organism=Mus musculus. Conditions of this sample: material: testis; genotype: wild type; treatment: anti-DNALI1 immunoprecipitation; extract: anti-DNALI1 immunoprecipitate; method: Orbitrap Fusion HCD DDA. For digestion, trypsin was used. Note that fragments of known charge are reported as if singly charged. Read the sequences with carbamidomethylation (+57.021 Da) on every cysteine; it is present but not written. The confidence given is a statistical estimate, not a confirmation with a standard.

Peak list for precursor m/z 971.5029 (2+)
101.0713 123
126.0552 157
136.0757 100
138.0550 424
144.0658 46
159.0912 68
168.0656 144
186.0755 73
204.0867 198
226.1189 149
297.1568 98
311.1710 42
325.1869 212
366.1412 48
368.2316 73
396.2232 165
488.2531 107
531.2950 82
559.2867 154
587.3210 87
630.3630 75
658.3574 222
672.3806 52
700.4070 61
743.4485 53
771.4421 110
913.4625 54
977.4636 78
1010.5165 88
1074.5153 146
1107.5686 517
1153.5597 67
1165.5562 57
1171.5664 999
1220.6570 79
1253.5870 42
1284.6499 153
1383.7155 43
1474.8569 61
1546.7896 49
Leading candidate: APQVYVLPPPAEEM[Oxidation]TK[Formyl]K
Chance of being right: 35%
Runners-up: none found
Labelled peaks: 101.0713 Imm-Q | 136.0757 Imm-Y | 226.1189 internal PQ | 297.1568 b3 | 325.1869 internal PQV | 368.2316 a4 | 396.2232 b4 | 488.2531 internal PQVY | 531.2950 a5 | 559.2867 b5 | 587.3210 internal PQVYV | 630.3630 a6 | 658.3574 b6 | 700.4070 internal PQVYVL | 743.4485 a7 | 771.4421 b7 | 913.4625 y8-CH4SO | 977.4636 y8 | 1010.5165 y9-CH4SO | 1074.5153 y9 | 1107.5686 y10-CH4SO | 1153.5597 y10-H2O | 1171.5664 y10 | 1220.6570 y11-CH4SO | 1284.6499 y11 | 1383.7155 y12 | 1546.7896 y13